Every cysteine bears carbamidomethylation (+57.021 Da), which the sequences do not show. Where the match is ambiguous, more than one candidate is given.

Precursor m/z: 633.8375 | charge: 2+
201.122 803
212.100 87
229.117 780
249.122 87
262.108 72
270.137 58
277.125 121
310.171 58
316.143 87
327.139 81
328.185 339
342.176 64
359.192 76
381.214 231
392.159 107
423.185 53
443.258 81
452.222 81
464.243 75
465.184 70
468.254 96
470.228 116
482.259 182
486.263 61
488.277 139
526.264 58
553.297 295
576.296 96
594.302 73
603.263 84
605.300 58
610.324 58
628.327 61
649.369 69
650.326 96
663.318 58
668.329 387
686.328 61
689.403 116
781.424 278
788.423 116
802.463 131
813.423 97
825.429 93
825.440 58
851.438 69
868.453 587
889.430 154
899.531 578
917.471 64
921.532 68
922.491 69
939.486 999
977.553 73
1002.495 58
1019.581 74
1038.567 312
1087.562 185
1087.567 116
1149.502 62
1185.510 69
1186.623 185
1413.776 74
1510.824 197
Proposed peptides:
1. DLVASIDATYAK (0.99)
Monoisotopic mass: 1265.6503 Da; Precursor error: +8.0 ppm; Cleavages seen: 8 of 11; Organism: Xenopus laevis; Residues the ladder does not order: D1-L2, Y10-K12
Assignments: y(9) 939.486; a(2) 201.122; b(2) 229.117; y(8) 868.453; y(6) 668.329; b(3) 328.185; y(10) 1038.567; y(5) 553.297; y(7) 781.424; y(3) 381.214; y(4) 482.259; b(5)-H2O 468.254; y(6)-H2O 650.326; y(4)-H2O 464.243; b(5) 486.263; b(3)-H2O 310.171

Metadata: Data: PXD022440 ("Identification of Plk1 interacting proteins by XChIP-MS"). Sampled organism(s): Xenopus laevis. Sample conditions: material: chromatin immunoprecipitate from sperm nuclei replicated in egg extract; extract: formaldehyde cross-linked chromatin immunoprecipitation, in-gel tryptic digest. For digestion, trypsin was used. Note that the instrument was TripleTOF 4600.